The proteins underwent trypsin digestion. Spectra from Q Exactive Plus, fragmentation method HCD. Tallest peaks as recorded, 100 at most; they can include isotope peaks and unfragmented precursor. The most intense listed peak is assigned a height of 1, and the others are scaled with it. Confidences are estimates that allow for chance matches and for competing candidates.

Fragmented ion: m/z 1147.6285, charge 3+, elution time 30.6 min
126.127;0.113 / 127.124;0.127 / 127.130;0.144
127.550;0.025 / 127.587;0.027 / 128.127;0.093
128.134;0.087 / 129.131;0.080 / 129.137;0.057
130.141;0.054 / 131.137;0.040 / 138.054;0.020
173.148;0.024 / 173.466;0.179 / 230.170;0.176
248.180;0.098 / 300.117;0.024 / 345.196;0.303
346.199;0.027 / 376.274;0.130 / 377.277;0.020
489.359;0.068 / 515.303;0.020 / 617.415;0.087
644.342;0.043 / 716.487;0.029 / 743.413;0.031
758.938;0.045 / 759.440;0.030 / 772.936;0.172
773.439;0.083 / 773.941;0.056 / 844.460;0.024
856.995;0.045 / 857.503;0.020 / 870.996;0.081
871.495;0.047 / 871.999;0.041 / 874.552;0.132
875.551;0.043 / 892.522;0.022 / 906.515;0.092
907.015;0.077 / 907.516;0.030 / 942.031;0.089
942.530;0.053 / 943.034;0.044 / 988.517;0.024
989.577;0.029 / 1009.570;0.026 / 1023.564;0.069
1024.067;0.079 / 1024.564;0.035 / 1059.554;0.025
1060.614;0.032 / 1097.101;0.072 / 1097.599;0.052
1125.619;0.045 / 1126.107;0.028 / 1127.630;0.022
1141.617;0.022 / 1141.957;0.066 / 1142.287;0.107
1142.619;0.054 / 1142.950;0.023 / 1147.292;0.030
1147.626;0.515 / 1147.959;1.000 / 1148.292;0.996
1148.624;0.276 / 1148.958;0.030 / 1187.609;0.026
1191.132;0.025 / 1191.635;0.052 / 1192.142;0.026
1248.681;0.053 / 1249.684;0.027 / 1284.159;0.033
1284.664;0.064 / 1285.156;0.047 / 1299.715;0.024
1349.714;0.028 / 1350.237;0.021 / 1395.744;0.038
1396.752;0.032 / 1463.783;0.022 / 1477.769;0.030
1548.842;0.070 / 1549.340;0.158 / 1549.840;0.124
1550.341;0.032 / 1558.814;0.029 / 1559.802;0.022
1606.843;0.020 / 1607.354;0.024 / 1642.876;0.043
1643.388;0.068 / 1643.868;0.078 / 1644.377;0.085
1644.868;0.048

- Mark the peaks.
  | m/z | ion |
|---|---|
| 376.27 | y1 +K(tmt) |
| 489.36 | y2 +I |
| 617.42 | y3 +Q |
| 716.49 | y4 +V |
| 874.55 | y6 +GT |
| 989.58 | y7 +D |
| 1060.61 | y8 +A |
| 1248.68 | y10 +GM |
| 1395.74 | y11 +F |
| 1558.81 | y12 +Y |
| 1127.63 | y17++ |
| 1463.78 | y24++ |
| 1548.84 | y26++ +GL |
| 345.20 | b1 +(tmt)-N(deam) |
| 515.30 | b3 +GL |
| 644.34 | b4 +E |
| 743.41 | b5 +V |
| 844.46 | b6 +T |
| 988.52 | b8 +SG |
| 1059.55 | b9 +A |
| 1187.61 | b10 +Q |
| 772.94 | b11++ +K(tmt) |
| 871.00 | b13++ +PV |
| 906.52 | b14++ +A |
| 942.03 | b15++ +A |
| 1023.56 | b16++ +Y |
| 1097.10 | b17++ +F |
| 1125.62 | b18++ +G |
| 1191.13 | b19++ +M |
| 1284.16 | b21++ +AD |
| 1141.62 | parent-H2O+++ |
| 1141.96 | parent-NH3+++ |
| 1147.63 | parent+++ |
| 230.17 | tag ion |
| 126.13 | reporter |
| 127.12 | reporter |
| 127.13 | reporter |
| 128.13 | reporter |
| 128.13 | reporter |
| 129.13 | reporter |
| 129.14 | reporter |
| 130.14 | reporter |
| 131.14 | reporter |
| 346.20 | b1 M+1 |
| 377.28 | y1 M+1 |
| 773.44 | b11++ M+1 |
| 773.94 | b11++ M+2 |
| 871.50 | b13++ M+1 |
| 872.00 | b13++ M+2 |
| 875.55 | y6 M+1 |
| 907.02 | b14++ M+1 |
| 907.52 | b14++ M+2 |
| 942.53 | b15++ M+1 |
| 943.03 | b15++ M+2 |
| 1024.07 | b16++ M+1 |
| 1024.56 | b16++ M+2 |
| 1097.60 | b17++ M+1 |
| 1142.29 | parent-NH3+++ M+1 |
| 1142.62 | parent-NH3+++ M+2 |
| 1142.95 | parent-NH3+++ M+3 |
| 1147.96 | parent+++ M+1 |
| 1148.29 | parent+++ M+2 |
| 1148.62 | parent+++ M+3 |
| 1191.64 | b19++ M+1 |
| 1192.14 | b19++ M+2 |
| 1249.68 | y10 M+1 |
| 1284.66 | b21++ M+1 |
| 1285.16 | b21++ M+2 |
| 1396.75 | y11 M+1 |
| 1549.34 | y26++ M+1 |
| 1549.84 | y26++ M+2 |
| 1550.34 | y26++ M+3 |

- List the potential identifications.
  (tmt)-N(deam)GLEVTSGAQK(tmt)PVAAYFGMADGTVQIK(tmt) 99%

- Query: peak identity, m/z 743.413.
  What appears at m/z 743.413 is b5, namely the first 5 residues (NGLEV), charge 1+.

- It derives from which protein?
  Ribose-5-phosphate isomerase (CTHT_0031680, G0S4N8, Chaetomium thermophilum), residues 252 to 278.

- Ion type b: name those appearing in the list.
  b1, b3, b4, b5, b6, b8, b9, b10, b11, b13, b14, b15, b16, b17, b18, b19 and b21.

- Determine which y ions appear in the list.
  y1, y2, y3, y4, y6, y7, y8, y10, y11, y12, y17, y24 and y26.